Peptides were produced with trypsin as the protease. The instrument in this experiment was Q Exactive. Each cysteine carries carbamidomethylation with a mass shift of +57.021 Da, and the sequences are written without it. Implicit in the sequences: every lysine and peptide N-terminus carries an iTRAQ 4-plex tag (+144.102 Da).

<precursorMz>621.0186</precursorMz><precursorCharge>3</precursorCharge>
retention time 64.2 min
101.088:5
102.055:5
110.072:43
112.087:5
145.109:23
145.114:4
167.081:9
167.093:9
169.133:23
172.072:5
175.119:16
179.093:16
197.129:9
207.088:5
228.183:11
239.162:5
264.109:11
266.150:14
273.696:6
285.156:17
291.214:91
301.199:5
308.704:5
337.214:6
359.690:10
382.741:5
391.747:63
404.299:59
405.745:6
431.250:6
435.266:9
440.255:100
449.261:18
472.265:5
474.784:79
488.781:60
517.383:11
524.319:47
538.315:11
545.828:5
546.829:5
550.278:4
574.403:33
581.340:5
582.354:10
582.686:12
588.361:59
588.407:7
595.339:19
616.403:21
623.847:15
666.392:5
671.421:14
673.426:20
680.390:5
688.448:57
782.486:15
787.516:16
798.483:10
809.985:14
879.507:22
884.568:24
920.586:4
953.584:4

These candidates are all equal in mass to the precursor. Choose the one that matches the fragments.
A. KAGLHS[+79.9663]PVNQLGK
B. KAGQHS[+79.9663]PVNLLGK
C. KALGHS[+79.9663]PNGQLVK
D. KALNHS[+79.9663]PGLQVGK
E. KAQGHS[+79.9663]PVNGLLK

KAQGHS[+79.9663]PVNGLLK, candidate E. Matched fragment ions of the b and y series: 1 for A, 8 for B, 2 for C, 2 for D and 12 for E.

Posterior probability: 0.99
Interpreted peaks:
291.214  y1
404.299  y2
517.383  y3
574.403  y4
688.448  y5
787.516  y6
884.568  y7
616.403  b3
308.704  b3^2
673.426  b4
337.214  b4^2
405.745  b5^2
671.421  y5-17
953.584  y8-98
545.828  y9-98^2
879.507  b6-98
440.255  b6-98^2
488.781  b7-98^2
538.315  b8-98^2
595.339  b9-98^2
623.847  b10-98^2
680.390  b11-98^2
588.407  a3
588.361  p-98^3
169.133  int PV-28
172.072  int NG
197.129  int PV
285.156  int NGL
110.072  imm. H
145.109  intact tag